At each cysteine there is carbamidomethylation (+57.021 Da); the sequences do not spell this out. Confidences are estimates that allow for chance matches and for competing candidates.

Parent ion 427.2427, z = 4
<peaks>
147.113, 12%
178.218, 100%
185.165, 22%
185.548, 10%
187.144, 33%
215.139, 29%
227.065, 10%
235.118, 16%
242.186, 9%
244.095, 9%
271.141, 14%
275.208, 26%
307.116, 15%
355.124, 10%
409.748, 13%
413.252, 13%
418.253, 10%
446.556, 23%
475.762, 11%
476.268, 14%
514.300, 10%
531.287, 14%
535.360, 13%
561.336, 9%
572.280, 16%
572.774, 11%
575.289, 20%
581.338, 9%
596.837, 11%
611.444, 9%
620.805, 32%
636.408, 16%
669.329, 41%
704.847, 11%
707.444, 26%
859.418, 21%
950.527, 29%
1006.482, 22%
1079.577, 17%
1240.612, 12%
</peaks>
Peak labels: y1 +K (147.11), y2 +K (275.21), y4 +FI (535.36), y5 +T (636.41), y6 +A (707.44), y7 2+ +Q (418.25), y8 +D (950.53), y8 2+ (475.76), y9 +E (1079.58), y10 2+ +L (596.84), b3 +GK[+114.0429]L (413.25), b4 +T (514.30), y7-NH3 2+ (409.75), y9-H2O 2+ (531.29)
Potential peptides:
- GK[+114.0429]LTLEDQATFIKK 99%
Modified residues: a diglycine remnant of ubiquitin on K2; Elemental formula: C76H128N20O24; Theoretical neutral mass: 1704.9410 Da; Error: +0.4 ppm; Explained intensity: 30%; Bonds covered: 10 of 13; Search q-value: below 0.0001; Neutral mass: 1704.942 Da

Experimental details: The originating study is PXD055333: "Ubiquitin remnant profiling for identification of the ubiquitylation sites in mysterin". Sample origin: Homo sapiens. Conditions of this sample: strain: HEK293T; material: cells; extract: K-ε-GG ubiquitin remnant peptide enrichment. The protease here was trypsin. Instrument = Orbitrap Fusion Lumos; fragmentation = HCD.